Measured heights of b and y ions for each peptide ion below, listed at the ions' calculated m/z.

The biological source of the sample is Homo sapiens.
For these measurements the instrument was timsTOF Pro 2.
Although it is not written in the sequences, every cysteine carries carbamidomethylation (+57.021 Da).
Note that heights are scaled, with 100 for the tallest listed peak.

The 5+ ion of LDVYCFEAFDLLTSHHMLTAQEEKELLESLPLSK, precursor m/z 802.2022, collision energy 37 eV
229.118 58 b2
328.187 86 b3
444.282 85 y4
644.398 75 y6
651.281 100 b5
798.349 75 b6
857.467 54 y15(2+)
927.392 47 b7
998.429 67 b8
999.608 37 y9

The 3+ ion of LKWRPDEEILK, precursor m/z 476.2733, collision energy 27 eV
502.324 43 y4
527.769 48 b8(2+)
584.367 28 b4
593.317 94 y9(2+)
631.366 41 y5
657.364 100 y10(2+)
843.446 29 y7
925.489 31 b7
1054.532 85 b8
1167.616 52 b9
1185.626 25 y9

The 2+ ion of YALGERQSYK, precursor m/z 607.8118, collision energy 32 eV
235.108 100 b2
310.176 43 y2
397.208 61 y3
534.256 42 b5
681.368 41 y5
690.357 40 b6
810.410 43 y6
818.416 55 b7
867.432 56 y7
905.448 46 b8
980.516 83 y8
1051.553 62 y9
1068.511 65 b9

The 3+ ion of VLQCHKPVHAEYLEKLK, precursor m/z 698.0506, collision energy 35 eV
213.160 65 b2
341.218 64 b3
388.292 62 y3
397.245 51 y6(2+)
481.766 77 b8(2+)
497.284 83 y8(2+)
517.334 43 y4
550.295 63 b9(2+)
565.814 52 y9(2+)
585.814 54 b10(2+)
630.419 46 y5
638.308 12 b5
650.335 53 b11(2+)
663.874 93 y11(2+)
727.922 30 y12(2+)
731.867 50 b12(2+)
766.403 32 b6
788.409 100 b13(2+)
793.482 17 y6
796.451 54 y13(2+)
852.930 34 b14(2+)
863.456 58 b7
876.467 54 y14(2+)
916.977 26 b15(2+)
922.524 71 y7
940.496 17 y15(2+)
973.519 47 b16(2+)
993.562 10 y8
1099.583 13 b9
1130.620 6 y9
1170.620 11 b10
1299.663 54 b11
1326.742 37 y11